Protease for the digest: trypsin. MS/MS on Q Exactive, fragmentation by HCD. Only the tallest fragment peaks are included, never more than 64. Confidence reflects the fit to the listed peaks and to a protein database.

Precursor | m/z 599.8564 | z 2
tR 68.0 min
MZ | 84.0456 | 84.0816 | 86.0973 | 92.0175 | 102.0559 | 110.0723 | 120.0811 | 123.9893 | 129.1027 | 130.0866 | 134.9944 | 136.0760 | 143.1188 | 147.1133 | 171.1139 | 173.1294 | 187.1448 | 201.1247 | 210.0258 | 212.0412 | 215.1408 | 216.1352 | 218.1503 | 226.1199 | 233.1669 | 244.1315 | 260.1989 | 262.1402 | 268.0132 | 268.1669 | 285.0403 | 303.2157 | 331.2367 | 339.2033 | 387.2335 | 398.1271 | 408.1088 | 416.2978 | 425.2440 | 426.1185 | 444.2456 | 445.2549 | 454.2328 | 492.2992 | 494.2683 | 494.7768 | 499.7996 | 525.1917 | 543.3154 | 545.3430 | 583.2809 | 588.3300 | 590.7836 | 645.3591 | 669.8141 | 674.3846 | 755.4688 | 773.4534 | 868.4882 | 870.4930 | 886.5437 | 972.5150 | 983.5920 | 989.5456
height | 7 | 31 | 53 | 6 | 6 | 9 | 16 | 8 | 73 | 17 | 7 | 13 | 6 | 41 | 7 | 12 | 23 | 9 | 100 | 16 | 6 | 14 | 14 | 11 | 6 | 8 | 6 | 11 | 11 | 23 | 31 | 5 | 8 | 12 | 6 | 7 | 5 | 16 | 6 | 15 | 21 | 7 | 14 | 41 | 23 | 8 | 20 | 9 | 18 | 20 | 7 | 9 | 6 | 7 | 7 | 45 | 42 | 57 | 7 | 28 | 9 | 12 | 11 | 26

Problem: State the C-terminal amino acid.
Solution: It is lysine (K).

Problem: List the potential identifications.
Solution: LSKDPN[+0.9840]IVIAK (0.90)

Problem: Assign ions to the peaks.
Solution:
mz,ion
147.11,y1
218.15,y2
331.24,y3
755.47,y7
870.49,y8
499.80,y9++
543.32,y10++
201.12,b2
444.25,b4
868.49,b8
129.10,y1-H2O
130.09,y1-NH3
173.13,a2
425.24,int(PN[+0.9840]IV)
84.08,imm. K-NH3
86.10,imm. L/I

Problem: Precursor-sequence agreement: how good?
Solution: m/z calculated: 599.8557. Resulting error: +1.1 ppm.

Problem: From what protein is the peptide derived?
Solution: Protein disulfide-isomerase A3 (Pdia3, P27773), residues 423 to 433.